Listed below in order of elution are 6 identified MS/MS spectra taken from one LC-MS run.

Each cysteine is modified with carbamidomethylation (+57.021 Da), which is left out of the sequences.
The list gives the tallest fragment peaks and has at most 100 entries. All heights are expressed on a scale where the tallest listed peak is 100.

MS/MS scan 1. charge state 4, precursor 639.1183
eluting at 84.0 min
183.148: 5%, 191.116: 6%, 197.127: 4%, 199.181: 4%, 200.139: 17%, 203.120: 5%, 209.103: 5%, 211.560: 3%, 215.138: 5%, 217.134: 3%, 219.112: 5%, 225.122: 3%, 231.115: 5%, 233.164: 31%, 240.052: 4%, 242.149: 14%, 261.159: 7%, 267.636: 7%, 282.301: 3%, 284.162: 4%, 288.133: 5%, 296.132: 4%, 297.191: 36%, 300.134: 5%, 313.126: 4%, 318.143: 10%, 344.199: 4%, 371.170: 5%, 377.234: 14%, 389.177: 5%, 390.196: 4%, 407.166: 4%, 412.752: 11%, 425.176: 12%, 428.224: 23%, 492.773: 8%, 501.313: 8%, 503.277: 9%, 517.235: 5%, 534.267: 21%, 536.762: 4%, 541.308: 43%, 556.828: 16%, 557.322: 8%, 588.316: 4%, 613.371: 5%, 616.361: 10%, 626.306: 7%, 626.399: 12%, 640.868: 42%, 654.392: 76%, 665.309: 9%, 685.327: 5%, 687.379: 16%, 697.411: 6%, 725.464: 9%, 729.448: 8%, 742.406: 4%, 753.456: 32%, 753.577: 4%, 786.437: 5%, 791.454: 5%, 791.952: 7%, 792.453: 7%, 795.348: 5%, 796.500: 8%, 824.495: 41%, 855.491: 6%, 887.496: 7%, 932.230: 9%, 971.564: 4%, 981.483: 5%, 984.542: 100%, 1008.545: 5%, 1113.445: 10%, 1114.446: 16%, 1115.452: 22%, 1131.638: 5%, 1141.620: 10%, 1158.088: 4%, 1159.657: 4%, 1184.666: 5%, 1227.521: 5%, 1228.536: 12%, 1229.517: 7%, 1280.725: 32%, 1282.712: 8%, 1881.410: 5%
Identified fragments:
int(AF-28)	191.116
int(TI-18)	197.127
int(AK)	200.139
int(TI)	215.138
int(AF)	219.112
int(PAK)	297.191
y6(2+)	344.199
b7(2+)	377.234
b8(2+)	412.752
b4	428.224
y9(2+)	492.773
y4	501.313
b5	541.308
y10(2+)	556.828
a6	626.399
y12(2+)	640.868
b6	654.392
y6	687.379
y13(2+)	697.411
a7	725.464
b7	753.456
y7	786.437
y15(2+)	791.454
y15(2+)+i	791.952
y15(2+)+2i	792.453
a8	796.500
b8	824.495
y8	887.496
b9	971.564
y9	984.542
b11-18	1141.620
b11	1159.657
y12	1280.725
Top candidate: RVGDLIVAFSTIPAKPTVGENVLR as its M+1 isotope, secure, 99%
Molecular formula: C115H194N32O33
Bonds covered: 14 of 23
Measured neutral mass: 2552.444 Da (M+1 peak)
Residues whose order the peaks leave open: R1-D4, S10-T11, P13-A14, G19-E20, N21-R24

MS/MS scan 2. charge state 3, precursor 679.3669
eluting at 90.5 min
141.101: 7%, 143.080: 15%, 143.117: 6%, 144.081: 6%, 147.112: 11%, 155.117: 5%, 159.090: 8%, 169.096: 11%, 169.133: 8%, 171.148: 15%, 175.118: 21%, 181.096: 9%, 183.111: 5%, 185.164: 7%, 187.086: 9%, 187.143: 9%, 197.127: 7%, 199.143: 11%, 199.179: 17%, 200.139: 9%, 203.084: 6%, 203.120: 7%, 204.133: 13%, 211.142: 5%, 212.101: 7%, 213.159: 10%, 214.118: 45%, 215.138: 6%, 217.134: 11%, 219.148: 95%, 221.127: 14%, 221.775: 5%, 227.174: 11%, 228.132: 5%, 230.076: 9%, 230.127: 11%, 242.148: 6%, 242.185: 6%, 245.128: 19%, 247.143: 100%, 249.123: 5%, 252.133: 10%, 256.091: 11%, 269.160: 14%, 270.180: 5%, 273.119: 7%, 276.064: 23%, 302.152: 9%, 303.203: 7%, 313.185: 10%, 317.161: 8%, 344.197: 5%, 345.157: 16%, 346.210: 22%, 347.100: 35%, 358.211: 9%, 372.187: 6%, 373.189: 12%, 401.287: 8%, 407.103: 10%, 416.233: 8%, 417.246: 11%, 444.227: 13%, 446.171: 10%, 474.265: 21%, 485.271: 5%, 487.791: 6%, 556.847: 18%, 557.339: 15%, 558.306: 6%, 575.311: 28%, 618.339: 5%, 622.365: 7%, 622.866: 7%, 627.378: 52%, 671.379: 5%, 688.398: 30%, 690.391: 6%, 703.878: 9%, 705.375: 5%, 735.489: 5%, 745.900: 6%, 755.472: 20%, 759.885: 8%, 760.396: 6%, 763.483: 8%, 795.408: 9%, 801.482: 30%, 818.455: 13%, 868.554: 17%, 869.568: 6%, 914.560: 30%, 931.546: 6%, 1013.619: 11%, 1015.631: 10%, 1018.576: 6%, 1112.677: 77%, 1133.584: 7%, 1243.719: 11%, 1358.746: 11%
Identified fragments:
y1	175.118
a2	219.148
b2	247.143
int(VVA)	270.180
b3	346.210
int(ACD)	347.100
int(PFL)	358.211
y3	401.287
int(CDM)	407.103
int(FVVA)	417.246
int(VACD)	446.171
y9(2+)	556.847
y10(2+)	622.365
y10(2+)+i	622.866
y5	627.378
y6	755.472
y12(2+)	759.885
y13(2+)	795.408
y7	868.554
y8	1015.631
y9	1112.677
y10	1243.719
y11	1358.746
Top candidate: VFVVACDMPFLKPELIR as its M+2 isotope, secure, 99%
Molecular formula: C95H152N22O23S2
Bonds covered: 13 of 16
Measured neutral mass: 2035.079 Da (M+2 peak)
Residues whose order the peaks leave open: V1-F2, P13-E14

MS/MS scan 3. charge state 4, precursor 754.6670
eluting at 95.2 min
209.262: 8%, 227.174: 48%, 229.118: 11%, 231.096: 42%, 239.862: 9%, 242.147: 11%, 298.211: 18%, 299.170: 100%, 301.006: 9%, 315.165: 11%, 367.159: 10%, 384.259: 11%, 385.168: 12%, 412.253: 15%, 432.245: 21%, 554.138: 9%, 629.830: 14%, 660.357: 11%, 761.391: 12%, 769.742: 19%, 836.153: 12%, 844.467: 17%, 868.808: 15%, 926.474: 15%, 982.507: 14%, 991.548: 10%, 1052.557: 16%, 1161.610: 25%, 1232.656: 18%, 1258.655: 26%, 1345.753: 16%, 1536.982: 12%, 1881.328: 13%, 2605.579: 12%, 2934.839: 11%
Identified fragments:
int(IIA)	298.211
b3	299.170
y3-18	315.165
a4	384.259
int(PGTE)	385.168
b4	412.253
y4	432.245
y12(2+)	629.830
y6	660.357
y7	761.391
y11	1161.610
y12	1258.655
Top candidate: LGQIIALGFPLRDFSKPGTELTVEVEGK as its M+1 isotope, probable, 90%
Molecular formula: C138H224N34O41
Bonds covered: 7 of 27
Measured neutral mass: 3014.639 Da (M+1 peak)
Residues whose order the peaks leave open: L1-Q3, I5-K16, G18-L21, V23-E24, V25-K28

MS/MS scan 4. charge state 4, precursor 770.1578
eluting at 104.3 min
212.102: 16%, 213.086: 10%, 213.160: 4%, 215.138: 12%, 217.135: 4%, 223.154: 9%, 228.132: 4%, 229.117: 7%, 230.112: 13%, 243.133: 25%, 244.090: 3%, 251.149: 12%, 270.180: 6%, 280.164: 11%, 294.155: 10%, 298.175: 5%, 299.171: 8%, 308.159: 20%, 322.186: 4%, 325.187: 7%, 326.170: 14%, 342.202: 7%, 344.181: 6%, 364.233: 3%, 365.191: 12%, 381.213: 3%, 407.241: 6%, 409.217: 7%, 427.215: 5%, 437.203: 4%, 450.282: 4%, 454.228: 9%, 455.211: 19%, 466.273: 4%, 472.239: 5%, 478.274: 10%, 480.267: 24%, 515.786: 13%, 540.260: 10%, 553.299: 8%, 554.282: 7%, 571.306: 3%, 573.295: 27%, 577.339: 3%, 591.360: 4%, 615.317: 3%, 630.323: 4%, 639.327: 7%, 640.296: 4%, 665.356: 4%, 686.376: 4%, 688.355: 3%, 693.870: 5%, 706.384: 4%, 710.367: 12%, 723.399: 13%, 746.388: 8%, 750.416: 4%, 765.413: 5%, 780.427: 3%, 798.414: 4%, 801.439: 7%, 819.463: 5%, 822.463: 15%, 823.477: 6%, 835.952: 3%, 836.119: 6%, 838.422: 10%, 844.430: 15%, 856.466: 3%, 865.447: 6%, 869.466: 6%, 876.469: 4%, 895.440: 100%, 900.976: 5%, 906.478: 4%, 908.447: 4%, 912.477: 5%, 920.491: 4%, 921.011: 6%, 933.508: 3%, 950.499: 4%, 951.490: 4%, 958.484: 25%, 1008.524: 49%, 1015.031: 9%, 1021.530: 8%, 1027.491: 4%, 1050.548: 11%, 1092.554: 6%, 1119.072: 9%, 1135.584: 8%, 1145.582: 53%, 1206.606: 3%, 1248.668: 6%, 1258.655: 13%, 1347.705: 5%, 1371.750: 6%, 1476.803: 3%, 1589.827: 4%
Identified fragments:
b2-18	212.102
b2-17	213.086
int(VL)	213.160
int(TL)	215.138
int(IH-28)	223.154
int(EV)	229.117
b2	230.112
int(LE)	243.133
int(GEG)	244.090
int(IH)	251.149
int(VLG)	270.180
int(GVH)	294.155
int(IGQ)	299.171
int(HAI)	322.186
b3-18	325.187
b3-17	326.170
int(LEV)	342.202
int(TLE)	344.181
int(LIH)	364.233
int(GVHA)	365.191
int(LGVH)	407.241
y3	409.217
b4-18	454.228
b4-17	455.211
b4	472.239
b9-18(2+)	480.267
b10-18(2+)	515.786
y4	540.260
b5-18	553.299
b5-17	554.282
b5	571.306
y10(2+)	573.295
y5	639.327
b13-18(2+)	665.356
y12(2+)	686.376
b14-18(2+)	693.870
y6	710.367
b7-18	723.399
y21(3+)	746.388
precursor-18(4+)	765.413
y23(3+)	798.414
b8-18	822.463
y24(3+)	836.119
y7	838.422
b17-18(2+)	844.430
y16(2+)	865.447
y8	895.440
b18-18(2+)	900.976
y18(2+)	958.484
y9	1008.524
y19(2+)	1015.031
y20(2+)	1050.548
y21(2+)	1119.072
y10	1145.582
y11	1258.655
b13	1347.705
y12	1371.750
Top candidate: QTLEVLGVHAIGEGATELIHIGQAVMAYR as its M+1 isotope, secure, 99%
Molecular formula: C136H222N38O41S
Bonds covered: 19 of 28
Measured neutral mass: 3076.602 Da (M+1 peak)
Residues whose order the peaks leave open: Q1-T2, L3-E4, G7-V8, G12-E13, G14-E17, A27-R29

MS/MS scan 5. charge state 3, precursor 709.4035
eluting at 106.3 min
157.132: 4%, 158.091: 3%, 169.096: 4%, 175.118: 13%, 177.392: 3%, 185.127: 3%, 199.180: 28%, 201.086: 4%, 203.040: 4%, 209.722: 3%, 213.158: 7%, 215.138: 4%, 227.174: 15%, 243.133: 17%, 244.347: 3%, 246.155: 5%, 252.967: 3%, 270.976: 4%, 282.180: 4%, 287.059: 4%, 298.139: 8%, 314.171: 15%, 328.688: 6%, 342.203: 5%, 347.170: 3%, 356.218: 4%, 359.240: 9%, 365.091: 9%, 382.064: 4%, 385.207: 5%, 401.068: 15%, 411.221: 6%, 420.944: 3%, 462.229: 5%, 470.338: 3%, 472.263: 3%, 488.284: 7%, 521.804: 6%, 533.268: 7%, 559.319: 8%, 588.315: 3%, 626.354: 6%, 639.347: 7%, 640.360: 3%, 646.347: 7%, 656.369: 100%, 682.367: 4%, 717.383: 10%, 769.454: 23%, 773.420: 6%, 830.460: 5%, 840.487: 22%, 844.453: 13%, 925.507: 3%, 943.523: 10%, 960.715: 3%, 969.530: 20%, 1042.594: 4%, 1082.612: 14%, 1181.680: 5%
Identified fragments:
int(AI-28)	157.132
y1-17	158.091
int(PA)	169.096
y1	175.118
int(AI)	185.127
a2	199.180
int(EA)	201.086
int(VL)	213.158
int(LE-28)	215.138
b2	227.174
int(LE)	243.133
y2	246.155
int(AIP)	282.180
int(PAE)	298.139
int(LEA)	314.171
y6(2+)	328.688
int(VLE)	342.203
int(AGAF)	347.170
b3	356.218
y3	359.240
int(LEAA)	385.207
int(EAIP)	411.221
y4	488.284
y5	559.319
b7	626.354
y6-17	639.347
y6	656.369
y7	769.454
b8	773.420
y8	840.487
b9	844.453
b10-18	925.507
b10	943.523
y9	969.530
b11	1042.594
y10	1082.612
y11	1181.680
Top candidate: LLEAAGAFAVVLEAIPAELAR as its M+2 isotope, secure, 99%
Molecular formula: C98H162N24O28
Bonds covered: 16 of 20
Measured neutral mass: 2125.189 Da (M+2 peak)
Residues whose order the peaks leave open: A4-A7

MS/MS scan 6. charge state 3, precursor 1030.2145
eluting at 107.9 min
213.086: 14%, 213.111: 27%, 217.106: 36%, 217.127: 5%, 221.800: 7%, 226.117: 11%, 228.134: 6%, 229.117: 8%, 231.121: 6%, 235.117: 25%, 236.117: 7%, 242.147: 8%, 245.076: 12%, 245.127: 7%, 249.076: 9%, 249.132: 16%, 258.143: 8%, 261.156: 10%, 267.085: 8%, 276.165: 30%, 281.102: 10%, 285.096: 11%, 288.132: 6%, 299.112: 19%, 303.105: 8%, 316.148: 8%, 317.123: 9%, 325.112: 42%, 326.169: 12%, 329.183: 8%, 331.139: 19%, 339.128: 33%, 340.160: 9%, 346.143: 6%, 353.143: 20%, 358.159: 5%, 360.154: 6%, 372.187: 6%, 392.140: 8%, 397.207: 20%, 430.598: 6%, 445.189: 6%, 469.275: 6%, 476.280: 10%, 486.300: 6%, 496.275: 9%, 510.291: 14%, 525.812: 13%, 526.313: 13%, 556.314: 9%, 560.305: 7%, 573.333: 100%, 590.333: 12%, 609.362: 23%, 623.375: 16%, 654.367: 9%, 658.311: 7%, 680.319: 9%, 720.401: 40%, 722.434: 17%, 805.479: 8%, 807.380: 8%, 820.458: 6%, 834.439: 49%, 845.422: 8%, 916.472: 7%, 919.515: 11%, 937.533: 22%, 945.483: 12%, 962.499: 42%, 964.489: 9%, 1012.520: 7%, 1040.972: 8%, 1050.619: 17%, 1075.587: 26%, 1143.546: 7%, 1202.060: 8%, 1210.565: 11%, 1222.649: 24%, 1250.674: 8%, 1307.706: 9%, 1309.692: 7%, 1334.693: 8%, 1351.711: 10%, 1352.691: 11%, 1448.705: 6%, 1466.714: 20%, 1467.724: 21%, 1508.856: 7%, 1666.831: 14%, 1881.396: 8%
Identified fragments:
int(NL)	228.134
int(VE)	229.117
int(LQ)	242.147
int(DE)	245.076
int(FP)	245.127
int(GLS)	258.143
int(FL)	261.156
y2	276.165
int(SLD)	316.148
int(PVE)	326.169
int(LTN)	329.183
int(LDE)	358.159
int(PVEA)	397.207
int(SLDE)	445.189
y4	476.280
b5	496.275
int(PVEAL)	510.291
y5-17	556.314
y5	573.333
b6	609.362
int(PVEALL)	623.375
y6	720.401
b7	722.434
b8-18	805.479
y7	834.439
b9-18	919.515
b9	937.533
y8-17	945.483
y8	962.499
b10	1050.619
y9	1075.587
y10	1222.649
b12	1250.674
b13	1307.706
y11	1351.711
y12-18	1448.705
y12	1466.714
y12+i	1467.724
y14	1666.831
Top candidate: VPVEALLTNLEAGLSLDEFLQNFPTVTR as its M+2 isotope, secure, 98%
Molecular formula: C140H224N34O44
Bonds covered: 18 of 27
Measured neutral mass: 3087.622 Da (M+2 peak)
Residues whose order the peaks leave open: V1-A5, T8-N9, E11-A12, S15-L16, T25-V26, T27-R28

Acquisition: Sample organism: Nitrospira moscoviensis. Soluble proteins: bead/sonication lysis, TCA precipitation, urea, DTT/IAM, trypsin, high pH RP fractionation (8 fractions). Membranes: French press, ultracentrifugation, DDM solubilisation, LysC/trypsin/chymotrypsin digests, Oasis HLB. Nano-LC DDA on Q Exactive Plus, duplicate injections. Experimental condition: run type: fraction series; strain: M-1; genome: NZ_CP011801.1; material: cells; medium: NOB mineral salts medium with nitrite; setting: membrane bioreactor, steady state; extract: soluble protein fraction, high pH reversed-phase fractionated; fraction: high pH fraction 8. Digestion of the proteins employed trypsin.